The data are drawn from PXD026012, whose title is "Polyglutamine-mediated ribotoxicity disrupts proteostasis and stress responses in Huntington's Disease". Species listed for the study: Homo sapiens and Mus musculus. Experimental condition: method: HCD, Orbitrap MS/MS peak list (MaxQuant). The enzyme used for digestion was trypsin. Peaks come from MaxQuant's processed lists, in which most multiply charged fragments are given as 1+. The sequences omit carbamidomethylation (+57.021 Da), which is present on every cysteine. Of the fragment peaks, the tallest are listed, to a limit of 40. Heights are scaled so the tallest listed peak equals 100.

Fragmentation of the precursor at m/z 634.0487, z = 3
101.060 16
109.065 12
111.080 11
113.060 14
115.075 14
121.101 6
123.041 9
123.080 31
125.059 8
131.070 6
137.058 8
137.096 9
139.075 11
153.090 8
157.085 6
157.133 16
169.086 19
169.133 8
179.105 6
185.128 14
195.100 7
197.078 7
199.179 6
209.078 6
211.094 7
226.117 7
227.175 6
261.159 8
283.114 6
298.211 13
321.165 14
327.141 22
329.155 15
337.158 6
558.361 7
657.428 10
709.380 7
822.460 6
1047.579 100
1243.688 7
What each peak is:
709.380,y5
822.460,y6
1047.579,y8
1243.688,y10
185.128,b2
298.211,b3
558.361,b5
657.428,b6
157.133,a2
Interpretation: AIIIFVPVPQLKSFQK(+72.02)
Certainty: less likely
Other possibilities: AIIIFVPVPQLK(+72.02)SFQK - less likely
Too few site-determining ions to place the modification firmly.